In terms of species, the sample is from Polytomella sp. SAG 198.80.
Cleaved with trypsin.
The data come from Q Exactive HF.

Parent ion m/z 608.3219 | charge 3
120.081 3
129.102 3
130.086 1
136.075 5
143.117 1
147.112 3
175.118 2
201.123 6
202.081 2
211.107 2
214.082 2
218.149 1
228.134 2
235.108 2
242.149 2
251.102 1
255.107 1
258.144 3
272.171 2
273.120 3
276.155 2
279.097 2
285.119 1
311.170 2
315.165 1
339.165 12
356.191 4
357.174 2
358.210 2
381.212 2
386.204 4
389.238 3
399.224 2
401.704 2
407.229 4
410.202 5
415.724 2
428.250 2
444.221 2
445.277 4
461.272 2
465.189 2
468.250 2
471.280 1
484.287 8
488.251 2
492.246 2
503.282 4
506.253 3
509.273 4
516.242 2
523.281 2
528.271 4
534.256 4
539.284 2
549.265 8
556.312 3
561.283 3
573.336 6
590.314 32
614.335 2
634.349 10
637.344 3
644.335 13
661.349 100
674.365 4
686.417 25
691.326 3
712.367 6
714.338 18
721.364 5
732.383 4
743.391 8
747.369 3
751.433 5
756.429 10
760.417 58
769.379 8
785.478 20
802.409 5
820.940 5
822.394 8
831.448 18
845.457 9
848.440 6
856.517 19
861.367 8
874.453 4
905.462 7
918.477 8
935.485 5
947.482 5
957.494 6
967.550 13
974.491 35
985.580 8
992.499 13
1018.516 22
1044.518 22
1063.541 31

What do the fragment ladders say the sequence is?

The 3+ precursor ion, m/z 608.3219, has neutral mass 1821.944 Da.

Reading the y ions from the C-terminus, with water plus a proton (19.018) as the start:
y1 147.112: +128.094 = K
y2 276.155: +129.043 = E
y3 389.238: +113.083 = L/I
y4 503.282: +114.044 = N
y5 590.314: +87.032 = S
y6 661.349: +71.035 = A
y7 760.417: +99.068 = V
y8 831.448: +71.031 = A
y9 918.477: +87.029 = S
Final y -> MH+: 904.47 = an open gap

Start at 1.007 (a proton) and follow the b series from the N-terminus:
b 492.246: +491.239 = an open gap
b 549.265: +57.019 = G
b 848.440: +299.175 = a gap that fits L/I + W (order open)
b 905.462: +57.022 = G
b 992.499: +87.037 = S
b 1063.541: +71.042 = A

These singly charged ions give only part of the sequence: [491.239 Da]G[299.175 Da]GSAVASNLEK. L stands for leucine or isoleucine, which have the same mass.

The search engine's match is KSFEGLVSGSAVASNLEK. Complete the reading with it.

491.239: KSFE, 491.238 by calculation
299.175: LVS, 299.185 by calculation
Whole peptide: calculated 1821.947 Da, measured 1821.944.

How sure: 99%
Identified fragments: [(120.081, "imm F"), (129.102, "y1-H2O"), (130.086, "y1-NH3"), (147.112, "y1"), (202.081, "int. SN"), (228.134, "int. NL"), (235.108, "int. SF"), (242.149, "int. AVA"), (255.107, "int. ASN-H2O"), (258.144, "y2-H2O"), (273.120, "int. ASN"), (276.155, "y2"), (315.165, "int. SNL"), (339.165, "int. NLE-H2O"), (357.174, "int. NLE"), (381.212, "b7++"), (386.204, "int. ASNL"), (389.238, "y3"), (399.224, "int. EGLV"), (407.229, "y8-H2O++"), (415.724, "b8-H2O++"), (488.251, "y10++"), (492.246, "b4"), (503.282, "y4"), (549.265, "b5"), (590.314, "y5"), (644.335, "b6-H2O"), (661.349, "y6"), (743.391, "y7-NH3"), (760.417, "y7"), (831.448, "y8"), (848.440, "b8"), (905.462, "b9"), (918.477, "y9"), (957.494, "y10-H2O"), (974.491, "b10-H2O"), (992.499, "b10"), (1044.518, "y11-H2O"), (1063.541, "b11")]